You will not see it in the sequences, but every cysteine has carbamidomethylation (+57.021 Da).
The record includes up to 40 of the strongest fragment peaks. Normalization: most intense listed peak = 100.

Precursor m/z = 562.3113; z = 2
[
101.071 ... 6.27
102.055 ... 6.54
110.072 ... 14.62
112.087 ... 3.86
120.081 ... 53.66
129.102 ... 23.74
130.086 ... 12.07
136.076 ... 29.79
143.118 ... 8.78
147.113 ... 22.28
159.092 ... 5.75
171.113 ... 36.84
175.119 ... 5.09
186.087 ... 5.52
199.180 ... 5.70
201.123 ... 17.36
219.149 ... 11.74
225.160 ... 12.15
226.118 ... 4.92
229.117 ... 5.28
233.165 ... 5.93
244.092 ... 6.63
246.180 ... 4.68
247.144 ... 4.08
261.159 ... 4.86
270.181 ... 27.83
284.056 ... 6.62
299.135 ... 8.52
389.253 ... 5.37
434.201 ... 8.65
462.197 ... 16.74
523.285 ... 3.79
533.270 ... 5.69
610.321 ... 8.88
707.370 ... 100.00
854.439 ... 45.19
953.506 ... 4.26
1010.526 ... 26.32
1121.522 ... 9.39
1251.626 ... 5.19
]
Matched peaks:
mz,ion
147.113,y1+ +K
246.180,y2+ +V
523.285,y4+ +NY
610.321,y5+ +S
707.370,y6+ +P
854.439,y7+ +F
953.506,y8+ +V
1010.526,y9+ +G
171.113,b2+ +IG
270.181,b3+ +V
129.102,y1-H2O+
130.086,y1-NH3+
143.118,a2+
219.149,internal VF-CO
247.144,internal VF
299.135,internal PSN
462.197,internal PSNY
120.081,immonium F
136.076,immonium Y
Best hit: IGVFPSNYVK - 99%
Mods: none
Precursor mass error: +0.6 ppm
Intensity explained: 75%
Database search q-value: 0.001
Protein: Intersectin-1 (itsn1, A0A8M2BIP7)
Position in protein: 1075-1084

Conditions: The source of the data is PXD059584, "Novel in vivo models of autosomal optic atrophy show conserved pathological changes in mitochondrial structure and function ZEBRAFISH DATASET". The sample analysed here came from Danio rerio. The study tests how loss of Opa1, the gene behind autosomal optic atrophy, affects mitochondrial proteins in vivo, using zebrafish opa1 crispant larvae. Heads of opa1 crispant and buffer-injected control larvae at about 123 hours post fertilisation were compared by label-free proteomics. enzyme=trypsin. The mass spectrometer was Q Exactive. Fragment m/z values are singly charged equivalents where a charge could be assigned, and as recorded otherwise.